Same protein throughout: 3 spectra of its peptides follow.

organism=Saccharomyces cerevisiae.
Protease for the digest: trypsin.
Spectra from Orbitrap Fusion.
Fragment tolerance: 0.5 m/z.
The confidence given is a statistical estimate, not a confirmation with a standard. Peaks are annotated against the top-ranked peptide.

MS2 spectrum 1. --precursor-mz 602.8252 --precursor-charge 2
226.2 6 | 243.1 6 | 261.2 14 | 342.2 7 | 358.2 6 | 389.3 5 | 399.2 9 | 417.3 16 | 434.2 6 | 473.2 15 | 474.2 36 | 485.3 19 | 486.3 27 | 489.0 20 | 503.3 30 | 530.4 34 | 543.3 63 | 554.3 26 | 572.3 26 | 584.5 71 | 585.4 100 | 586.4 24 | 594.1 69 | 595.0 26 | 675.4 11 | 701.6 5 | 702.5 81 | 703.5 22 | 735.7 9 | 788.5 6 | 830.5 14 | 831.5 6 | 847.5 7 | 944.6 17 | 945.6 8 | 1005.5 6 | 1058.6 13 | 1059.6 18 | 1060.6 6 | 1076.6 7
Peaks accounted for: y2 261.2, y4 503.3, y6 675.4, y7 788.5, b3 417.3, b4 530.4, b6 702.5, b7 830.5, b8 944.6, b9 1058.6, y2-H2O 243.1, y3-NH3 358.2, y4-H2O 485.3, y4-NH3 486.3, b3-H2O 399.2, a3 389.3, p-H2O++ 594.1, b6 M+1 703.5, b7 M+1 831.5, b8 M+1 945.6
Call: RLFIGDQNNK
Certainty: 0.99

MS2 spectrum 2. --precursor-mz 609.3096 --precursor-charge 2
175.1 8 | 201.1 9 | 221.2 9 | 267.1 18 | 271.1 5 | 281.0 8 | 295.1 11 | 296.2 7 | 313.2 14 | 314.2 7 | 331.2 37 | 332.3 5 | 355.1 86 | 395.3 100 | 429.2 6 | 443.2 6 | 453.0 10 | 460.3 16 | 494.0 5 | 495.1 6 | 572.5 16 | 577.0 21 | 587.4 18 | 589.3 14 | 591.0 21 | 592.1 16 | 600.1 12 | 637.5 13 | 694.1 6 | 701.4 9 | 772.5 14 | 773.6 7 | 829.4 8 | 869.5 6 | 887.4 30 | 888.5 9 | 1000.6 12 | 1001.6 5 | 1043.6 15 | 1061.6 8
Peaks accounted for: y1 175.1, y2 331.2, y3 460.3, y4 589.3, y6++ 395.3, y7++ 453.0, b2 201.1, b4 429.2, b8 887.4, b9 1043.6, y2-H2O 313.2, y3-NH3 443.2, y5-NH3 701.4, y8-NH3 1000.6, b8-H2O 869.5, b8 M+1 888.5, y8-NH3 M+1 1001.6
Call: SLLDAEEERR
Certainty: 0.99

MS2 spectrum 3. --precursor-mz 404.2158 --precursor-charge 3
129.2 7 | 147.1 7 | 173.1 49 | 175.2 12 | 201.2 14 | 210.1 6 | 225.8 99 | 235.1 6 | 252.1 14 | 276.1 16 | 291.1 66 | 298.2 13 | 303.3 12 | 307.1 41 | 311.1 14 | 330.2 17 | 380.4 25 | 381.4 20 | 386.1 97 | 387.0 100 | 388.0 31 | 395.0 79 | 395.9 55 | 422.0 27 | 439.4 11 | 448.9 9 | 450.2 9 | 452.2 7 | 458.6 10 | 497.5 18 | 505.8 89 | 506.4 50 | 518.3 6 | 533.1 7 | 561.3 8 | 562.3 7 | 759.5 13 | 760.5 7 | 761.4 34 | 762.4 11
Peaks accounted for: y1 175.2, y2 303.3, y3 450.2, y3++ 225.8, y6 759.5, y6++ 380.4, y7++ 448.9, y8++ 505.8, b2 201.2, b4 452.2, b7 761.4, b3-NH3 298.2, a2 173.1, y6 M+1 760.5, b7 M+1 762.4
Call: SINHPPDFKR
Certainty: 0.99

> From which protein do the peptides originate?
Transcription regulatory protein SNF2 (SNF2, P22082).